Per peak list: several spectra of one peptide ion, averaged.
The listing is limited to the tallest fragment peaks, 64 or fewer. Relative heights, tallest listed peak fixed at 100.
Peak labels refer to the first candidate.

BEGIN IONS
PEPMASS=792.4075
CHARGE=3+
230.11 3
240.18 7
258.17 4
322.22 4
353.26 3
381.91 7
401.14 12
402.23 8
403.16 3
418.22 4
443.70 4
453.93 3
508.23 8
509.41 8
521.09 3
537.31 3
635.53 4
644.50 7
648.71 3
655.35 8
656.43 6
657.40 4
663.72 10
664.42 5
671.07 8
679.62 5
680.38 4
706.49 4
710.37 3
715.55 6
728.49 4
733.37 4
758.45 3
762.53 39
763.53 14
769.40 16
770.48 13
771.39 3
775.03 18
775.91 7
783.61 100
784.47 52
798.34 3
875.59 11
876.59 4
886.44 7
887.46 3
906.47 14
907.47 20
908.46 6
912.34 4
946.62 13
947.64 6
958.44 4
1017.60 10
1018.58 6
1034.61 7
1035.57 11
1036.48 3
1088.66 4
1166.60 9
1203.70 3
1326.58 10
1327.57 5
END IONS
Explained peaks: 762.53 (y8), 381.91 (y8^2+), 875.59 (y9), 946.62 (y10), 1017.60 (y11), 1088.66 (y12), 1203.70 (y13), 758.45 (b8), 886.44 (b9), 443.70 (b9^2+), 715.55 (b16^2+), 671.07 (b15-H2O^2+), 763.53 (y8 13C), 876.59 (y9 13C), 887.46 (b9 13C), 947.64 (y10 13C), 1018.58 (y11 13C)
Sequence: GGGRPDM(+15.99)AQAGGTDAAALPAAL(+6.02)ASVK [0.90]
Mods: oxidation on M7 and a heavy SILAC label on L22
Molecular formula: C92[13C]6H165N31O35S
Matched intensity: 25%
Bonds covered: 8 of 25
Species: Escherichia coli
Residues the ladder does not order: G1-A8, A10-T13, P19-K26

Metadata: Organism: Escherichia coli. Spectra were acquired by HCD fragmentation. Fragment masses are of low resolution, good to about 0.5 m/z.